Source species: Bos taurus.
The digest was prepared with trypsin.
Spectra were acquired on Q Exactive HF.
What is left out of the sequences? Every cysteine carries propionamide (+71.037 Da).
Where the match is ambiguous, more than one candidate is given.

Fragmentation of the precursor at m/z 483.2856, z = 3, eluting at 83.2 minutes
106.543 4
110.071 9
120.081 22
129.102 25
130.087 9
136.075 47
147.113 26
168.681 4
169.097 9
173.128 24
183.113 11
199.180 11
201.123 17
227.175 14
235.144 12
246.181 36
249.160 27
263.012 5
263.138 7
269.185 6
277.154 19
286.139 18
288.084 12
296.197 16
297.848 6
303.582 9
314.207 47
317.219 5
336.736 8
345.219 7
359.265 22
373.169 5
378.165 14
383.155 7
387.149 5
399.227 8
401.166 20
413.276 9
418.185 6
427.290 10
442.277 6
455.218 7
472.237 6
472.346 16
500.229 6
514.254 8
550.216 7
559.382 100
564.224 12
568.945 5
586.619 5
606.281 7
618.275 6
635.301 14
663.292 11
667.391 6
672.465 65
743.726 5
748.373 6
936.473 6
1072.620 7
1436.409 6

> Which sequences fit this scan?
IYVDDGLISLLVK
Confidence in the match: 0.99

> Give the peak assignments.
129.102: y1-H2O, 130.087: y1-NH3, 136.075: immonium Y, 147.113: y1, 173.128: int IS-CO, 183.113: int IS-H2O, 199.180: int LI-CO, 201.123: int IS, 227.175: int LI, 235.144: int YV-CO, 246.181: y2, 249.160: a2, 263.138: int YV, 277.154: b2, 286.139: int DGL, 288.084: int DDG, 296.197: int LIS-H2O, 314.207: int LIS, 336.736: y6++, 359.265: y3, 378.165: int YVD, 387.149: int VDDG, 401.166: int DDGL, 413.276: y8-NH3++, 427.290: int LISL, 472.346: y4, 559.382: y5, 606.281: b5, 635.301: a6, 663.292: b6, 672.465: y6, 1072.620: y10